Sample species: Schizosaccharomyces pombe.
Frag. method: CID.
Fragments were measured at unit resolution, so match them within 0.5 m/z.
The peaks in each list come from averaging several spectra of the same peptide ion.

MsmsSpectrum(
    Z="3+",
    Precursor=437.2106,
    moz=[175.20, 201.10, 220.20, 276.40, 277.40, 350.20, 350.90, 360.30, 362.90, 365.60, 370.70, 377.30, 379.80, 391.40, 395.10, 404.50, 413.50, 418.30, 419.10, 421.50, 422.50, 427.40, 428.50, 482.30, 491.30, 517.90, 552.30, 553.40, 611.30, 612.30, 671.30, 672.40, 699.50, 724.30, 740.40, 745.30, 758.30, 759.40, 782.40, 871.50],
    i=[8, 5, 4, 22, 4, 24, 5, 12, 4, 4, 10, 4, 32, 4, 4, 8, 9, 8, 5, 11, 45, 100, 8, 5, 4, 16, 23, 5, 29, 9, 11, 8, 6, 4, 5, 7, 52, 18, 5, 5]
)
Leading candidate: THGDAEFLYTR (confidence 99%)
Molecular formula: C58H84N16O19 | Monoisotopic mass: 1308.6099 Da | Share of listed intensity explained: 64% | Backbone bonds with an ion: 6 of 10 | Protein match: Putative ATP synthase subunit epsilon, mitochondrial (atp15, P87316) | Location: 36-46 | Residues the ladder does not order: T1-A5
Annotated peaks: {"y1": 175.20, "y3++": 220.20, "y5++": 350.20, "b7-H2O++": 370.70, "b7++": 379.80, "b8-H2O++": 427.40, "b5": 482.30, "b9++": 517.90, "y4": 552.30, "y4 iso1": 553.40, "b6": 611.30, "b6 iso1": 612.30, "y5": 699.50, "b7-H2O": 740.40, "b7": 758.30, "b7 iso1": 759.40, "b8": 871.50}